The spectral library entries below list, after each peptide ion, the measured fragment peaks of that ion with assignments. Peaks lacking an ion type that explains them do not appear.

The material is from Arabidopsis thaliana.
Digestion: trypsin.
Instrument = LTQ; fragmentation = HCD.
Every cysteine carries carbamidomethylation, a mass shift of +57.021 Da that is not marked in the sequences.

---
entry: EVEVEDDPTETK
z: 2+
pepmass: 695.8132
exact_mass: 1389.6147
peak_mz: [129.102,130.086,147.112,201.122,211.107,229.117,248.159,328.149,340.148,358.159,439.217,557.285,575.301,690.327,805.352,916.379,934.394,1033.462,1144.499,1162.510]
ab: [39,14,23,97,47,44,21,7,40,24,7,10,100,23,32,13,54,32,10,26]
assignment: ["y1-H2O+","y1-NH3+","y1+","a2+","b2-H2O+","b2+","y2+","internal-PTE","b3-H2O+","b3+","b4-H2O+","y5-H2O+","y5+","y6+","y7+","y8-H2O+","y8+","y9+","y10-H2O+","y10+"]
Assignment confidence: very strong, 99%

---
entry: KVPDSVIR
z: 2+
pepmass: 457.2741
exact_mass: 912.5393
peak_mz: [158.091,175.118,211.143,228.169,288.201,343.692,474.301,589.323,686.379,785.437]
ab: [9,51,15,10,5,20,28,13,100,7]
assignment: ["y1-NH3+","y1+","b2-NH3+","b2+","y2+","y6++","y4+","y5+","y6+","y7+"]
Assignment confidence: strong, 90%